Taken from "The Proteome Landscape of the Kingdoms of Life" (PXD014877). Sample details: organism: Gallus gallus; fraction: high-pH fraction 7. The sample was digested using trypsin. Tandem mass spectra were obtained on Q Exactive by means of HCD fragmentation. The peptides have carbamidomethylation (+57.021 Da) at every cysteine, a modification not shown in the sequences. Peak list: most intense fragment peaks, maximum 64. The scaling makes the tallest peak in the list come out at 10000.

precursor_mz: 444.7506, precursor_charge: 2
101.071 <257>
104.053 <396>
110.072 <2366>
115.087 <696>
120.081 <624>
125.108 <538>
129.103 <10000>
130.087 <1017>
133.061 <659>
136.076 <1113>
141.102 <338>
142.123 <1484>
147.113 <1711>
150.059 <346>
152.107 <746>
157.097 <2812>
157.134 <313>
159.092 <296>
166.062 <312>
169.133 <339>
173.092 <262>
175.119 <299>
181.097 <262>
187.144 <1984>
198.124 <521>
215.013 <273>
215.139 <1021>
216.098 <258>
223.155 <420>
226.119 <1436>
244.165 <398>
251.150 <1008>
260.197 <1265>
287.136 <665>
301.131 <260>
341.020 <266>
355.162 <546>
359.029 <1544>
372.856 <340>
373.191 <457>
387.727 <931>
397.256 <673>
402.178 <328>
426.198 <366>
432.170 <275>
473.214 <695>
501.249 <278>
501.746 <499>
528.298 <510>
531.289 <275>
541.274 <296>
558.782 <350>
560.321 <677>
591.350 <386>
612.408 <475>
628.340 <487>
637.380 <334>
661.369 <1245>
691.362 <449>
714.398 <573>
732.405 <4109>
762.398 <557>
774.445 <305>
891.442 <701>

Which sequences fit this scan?
1. GVATNWLK: very strong, 99%

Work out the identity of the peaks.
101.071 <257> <unknown>
104.053 <396> <unknown>
110.072 <2366> <unknown>
115.087 <696> <unknown>
120.081 <624> <unknown>
125.108 <538> <unknown>
129.103 <10000> <a2>
130.087 <1017> <y1-NH3>
133.061 <659> <unknown>
136.076 <1113> <unknown>
141.102 <338> <unknown>
142.123 <1484> <unknown>
147.113 <1711> <y1>
150.059 <346> <unknown>
152.107 <746> <unknown>
157.097 <2812> <b2>
157.134 <313> <unknown>
159.092 <296> <immonium W>
166.062 <312> <unknown>
169.133 <339> <unknown>
173.092 <262> <int AT>
175.119 <299> <unknown>
181.097 <262> <unknown>
187.144 <1984> <unknown>
198.124 <521> <unknown>
215.013 <273> <unknown>
215.139 <1021> <unknown>
216.098 <258> <int TN>
223.155 <420> <unknown>
226.119 <1436> <unknown>
244.165 <398> <unknown>
251.150 <1008> <unknown>
260.197 <1265> <y2>
287.136 <665> <int ATN>
301.131 <260> <int NW>
341.020 <266> <unknown>
355.162 <546> <unknown>
359.029 <1544> <unknown>
372.856 <340> <unknown>
373.191 <457> <unknown>
387.727 <931> <unknown>
397.256 <673> <unknown>
402.178 <328> <int TNW>
426.198 <366> <b5-NH3>
432.170 <275> <unknown>
473.214 <695> <int ATNW>
501.249 <278> <unknown>
501.746 <499> <unknown>
528.298 <510> <unknown>
531.289 <275> <unknown>
541.274 <296> <unknown>
558.782 <350> <unknown>
560.321 <677> <y4>
591.350 <386> <unknown>
612.408 <475> <unknown>
628.340 <487> <unknown>
637.380 <334> <unknown>
661.369 <1245> <y5>
691.362 <449> <unknown>
714.398 <573> <y6-H2O>
732.405 <4109> <y6>
762.398 <557> <unknown>
774.445 <305> <unknown>
891.442 <701> <unknown>

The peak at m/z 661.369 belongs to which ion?
Peak m/z 661.369 -> y5: the last 5 residues (TNWLK), charge 1+.